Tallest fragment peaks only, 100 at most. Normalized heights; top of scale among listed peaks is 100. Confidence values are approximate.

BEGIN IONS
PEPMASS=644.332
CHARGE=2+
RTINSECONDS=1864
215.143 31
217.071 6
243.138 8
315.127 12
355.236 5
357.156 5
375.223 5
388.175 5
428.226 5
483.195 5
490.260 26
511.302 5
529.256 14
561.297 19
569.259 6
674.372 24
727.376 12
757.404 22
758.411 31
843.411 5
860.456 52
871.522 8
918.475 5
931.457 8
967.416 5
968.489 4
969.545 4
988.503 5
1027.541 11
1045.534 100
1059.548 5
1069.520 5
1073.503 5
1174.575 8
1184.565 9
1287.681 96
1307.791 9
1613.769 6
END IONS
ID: LEGGAWLADTVR (0.99)
Modifications: none
Chemical formula: C57H90N16O18
Theoretical neutral mass: 1286.6619 Da
Explained intensity: 54%
Bonds covered: 8 of 11
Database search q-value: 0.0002
Protein: 3-methyl-2-oxobutanoate hydroxymethyltransferase (panB, A6T4T0)
Residues: 113-124
Precursor neutral mass: 1286.649 Da
Peak labels:
375.223 → y3
490.260 → y4
561.297 → y5
674.372 → y6
860.456 → y7
988.503 → y9
1045.534 → y10
1174.575 → y11
243.138 → b2
428.226 → b5
727.376 → b7
843.411 → y7-NH3
1027.541 → y10-H2O
215.143 → a2
315.127 → EGGA internal

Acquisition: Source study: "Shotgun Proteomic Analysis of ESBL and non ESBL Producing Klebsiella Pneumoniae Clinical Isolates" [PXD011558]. Taxonomy: Klebsiella pneumoniae subsp. pneumoniae KP5-1. Protease used: trypsin. Data acquired on TripleTOF 5600.